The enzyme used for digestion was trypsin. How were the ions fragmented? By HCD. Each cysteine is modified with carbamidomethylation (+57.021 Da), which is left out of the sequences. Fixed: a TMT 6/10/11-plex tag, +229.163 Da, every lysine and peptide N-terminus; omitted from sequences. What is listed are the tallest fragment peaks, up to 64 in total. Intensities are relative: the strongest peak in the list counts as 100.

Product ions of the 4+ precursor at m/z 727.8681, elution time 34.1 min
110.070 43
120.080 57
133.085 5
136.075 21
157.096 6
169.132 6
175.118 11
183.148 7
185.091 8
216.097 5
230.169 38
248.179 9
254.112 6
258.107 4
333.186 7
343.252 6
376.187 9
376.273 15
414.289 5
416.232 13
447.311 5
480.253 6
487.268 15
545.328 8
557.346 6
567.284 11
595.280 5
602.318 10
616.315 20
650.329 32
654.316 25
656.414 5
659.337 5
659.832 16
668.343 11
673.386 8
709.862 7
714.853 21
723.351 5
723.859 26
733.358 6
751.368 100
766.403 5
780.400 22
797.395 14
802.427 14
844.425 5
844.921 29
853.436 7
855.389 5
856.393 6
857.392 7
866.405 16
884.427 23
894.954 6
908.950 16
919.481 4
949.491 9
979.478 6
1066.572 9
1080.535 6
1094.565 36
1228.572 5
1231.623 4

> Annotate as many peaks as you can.
110.070 = H immonium, 120.080 = F immonium, 136.075 = Y immonium, 157.096 = SP-CO internal, 175.118 = y1, 185.091 = SP internal, 216.097 = SQ internal, 230.169 = cleaved tag, 258.107 = EQ internal, 333.186 = y3, 376.187 = y7^2, 416.232 = b2, 480.253 = y4, 487.268 = b3, 567.284 = y5, 616.315 = b9^2, 650.329 = b4, 654.316 = y6, 659.832 = b10^2, 714.853 = b11-H2O^2, 723.859 = b11^2, 733.358 = y7-H2O, 751.368 = y7, 780.400 = b12^2, 797.395 = b5, 844.921 = b13^2, 884.427 = b6, 908.950 = b14^2, 979.478 = y9, 1066.572 = a8, 1094.565 = b8, 1231.623 = b9

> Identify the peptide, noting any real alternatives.
ADAYFSPIHSQLEQLLDPSSFTGR
Probability: 0.99

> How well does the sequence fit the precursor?
The m/z calculates to 727.8724, so the error is -5.9 ppm.

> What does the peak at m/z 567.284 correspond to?
Ion y5 is the peak at m/z 567.284: the last 5 residues (SFTGR), charge 1+.

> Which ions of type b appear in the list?
b2, b3, b4, b5, b6, b8, b9, b10, b11, b12, b13 and b14.